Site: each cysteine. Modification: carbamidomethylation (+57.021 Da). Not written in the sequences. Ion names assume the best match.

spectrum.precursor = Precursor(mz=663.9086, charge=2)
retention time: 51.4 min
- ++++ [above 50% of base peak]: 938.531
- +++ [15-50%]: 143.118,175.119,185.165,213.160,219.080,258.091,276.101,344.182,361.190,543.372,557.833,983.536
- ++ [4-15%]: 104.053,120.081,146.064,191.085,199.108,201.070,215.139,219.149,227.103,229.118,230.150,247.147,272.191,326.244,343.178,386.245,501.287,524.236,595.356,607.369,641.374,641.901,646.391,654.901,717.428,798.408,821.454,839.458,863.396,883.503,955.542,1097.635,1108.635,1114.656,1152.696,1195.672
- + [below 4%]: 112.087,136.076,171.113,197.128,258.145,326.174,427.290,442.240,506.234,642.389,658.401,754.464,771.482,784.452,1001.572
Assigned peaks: y1 175.119 | a2 185.165 | b2 213.160 | int LTE 344.182 | y9^2 557.833 | y4 543.372 | y9-NH3 1097.635 | b10 1152.696 | precursor-H2O^2 654.901 | y6^2 386.245 | y10^2 607.369 | b8 883.503 | y8^2 501.287 | y5-NH3 641.374 | b3 326.244 | y9 1114.656 | y6-NH3 754.464 | y8 1001.572 | b4 427.290 | y6 771.482 | imm. R-NH3 112.087 | y5 658.401 | b7 784.452
Candidates:
1. LVLTELDVLRR	0.99
PTMs: none | Chemical formula: C59H107N17O17 | Monoisotopic mass: 1325.8031 Da | Precursor mass error: -0.3 ppm | Share of listed intensity explained: 32% | Backbone bonds with an ion: 9 of 10 | Protein's organism: Frankia alni | Measured neutral mass: 1325.803 Da | Order not fixed by the main ion series: L9-R10

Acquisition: Taxon: Frankia alni ACN14a. Conditions of this sample: strain: ACN14a. Digestion protease: trypsin. Spectra were acquired on Q Exactive.